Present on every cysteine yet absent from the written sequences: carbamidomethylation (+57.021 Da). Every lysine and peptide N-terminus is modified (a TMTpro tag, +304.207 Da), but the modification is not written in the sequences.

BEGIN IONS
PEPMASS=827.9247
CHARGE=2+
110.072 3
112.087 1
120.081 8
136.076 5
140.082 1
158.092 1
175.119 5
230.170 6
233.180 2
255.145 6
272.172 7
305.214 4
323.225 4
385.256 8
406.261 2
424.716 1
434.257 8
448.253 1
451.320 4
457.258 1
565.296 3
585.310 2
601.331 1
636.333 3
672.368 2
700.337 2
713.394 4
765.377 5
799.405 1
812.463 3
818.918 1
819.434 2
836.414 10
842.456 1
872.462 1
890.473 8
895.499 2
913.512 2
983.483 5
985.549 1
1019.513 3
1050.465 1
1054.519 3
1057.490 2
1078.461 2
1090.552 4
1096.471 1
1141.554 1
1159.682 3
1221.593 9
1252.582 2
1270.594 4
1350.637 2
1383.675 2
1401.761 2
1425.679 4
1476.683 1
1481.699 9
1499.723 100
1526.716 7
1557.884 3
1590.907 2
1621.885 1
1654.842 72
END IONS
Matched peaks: y1 +R at 175.119; y2 +P at 272.172; y3 +I at 385.256; y5 +SE at 601.331; y6 +A at 672.368; y7 +F at 819.434; y8 +A at 890.473; y9 +E at 1019.513; y10 +A at 1090.552; y11 +M at 1221.593; b1 +E at 434.257; b2 +M at 565.296; b3 +A at 636.333; b4 +E at 765.377; b5 +A at 836.414; b6 +F at 983.483; b7 +A at 1054.519; b8 +S at 1141.554; b9 +E at 1270.594; b10 +I at 1383.675; y1-NH3 at 158.092; y2-NH3 at 255.145; y8-H2O at 872.462; b9-H2O at 1252.582; a1 at 406.261; p-H2O++ at 818.918; p at 1654.842; imm(R-NH3) at 112.087; imm(F) at 120.081; intact tag at 305.214
Proposed sequence: EMAEAFASEIPR
P(correct): 0.99
Modified residues: only the fixed ones; Elemental formula: C66[13C]7H116N16[15N]2O23S; Monoisotopic mass: 1653.8357 Da; Mass error: -0.5 ppm; Backbone bonds with an ion: 11 of 11; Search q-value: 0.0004

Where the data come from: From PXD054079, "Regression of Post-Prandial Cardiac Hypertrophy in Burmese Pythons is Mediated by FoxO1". Species of origin: Python bivittatus. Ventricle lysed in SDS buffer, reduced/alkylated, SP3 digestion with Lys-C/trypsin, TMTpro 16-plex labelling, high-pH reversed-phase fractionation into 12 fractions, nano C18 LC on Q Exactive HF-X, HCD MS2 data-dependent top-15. Experimental condition: material: heart ventricle tissue; mixed: pooled feeding timepoints (TMT multiplex). Digestion protease: trypsin. The instrument was Q Exactive HF-X. The software merged each recognised isotope cluster into one peak at charge 1.